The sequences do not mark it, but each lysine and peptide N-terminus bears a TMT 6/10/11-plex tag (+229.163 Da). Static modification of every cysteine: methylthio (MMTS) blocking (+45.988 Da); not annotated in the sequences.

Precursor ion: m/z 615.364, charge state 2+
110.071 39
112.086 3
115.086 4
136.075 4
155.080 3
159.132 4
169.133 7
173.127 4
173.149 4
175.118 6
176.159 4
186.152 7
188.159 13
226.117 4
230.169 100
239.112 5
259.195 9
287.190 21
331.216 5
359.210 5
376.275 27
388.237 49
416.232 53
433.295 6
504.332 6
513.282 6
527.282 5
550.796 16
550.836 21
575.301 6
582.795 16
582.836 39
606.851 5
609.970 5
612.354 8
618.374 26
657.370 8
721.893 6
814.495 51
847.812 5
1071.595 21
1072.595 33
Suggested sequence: GEPVGGQK (near certain, 99%)
Mods: only the fixed ones
Molecular formula: C48[13C]8H94N12[15N]2O16
Monoisotopic mass: 1228.7181 Da
Matched intensity: 54%
Bond coverage: 6 of 7
Ions assigned:
376.275	y(1) +K
504.332	y(2) +Q
618.374	y(4) +GG
814.495	y(6) +PV
287.190	b(1) +G
416.232	b(2) +E
513.282	b(3) +P
612.354	b(4) +V
259.195	a(1)
388.237	a(2)
606.851	precursor-NH3++
230.169	cleaved tag

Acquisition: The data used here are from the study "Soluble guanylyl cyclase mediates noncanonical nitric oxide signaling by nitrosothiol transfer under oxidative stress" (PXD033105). Species listed for the study: Mus musculus and Rattus norvegicus. Cleavage enzyme: trypsin. Acquired on Q Exactive HF.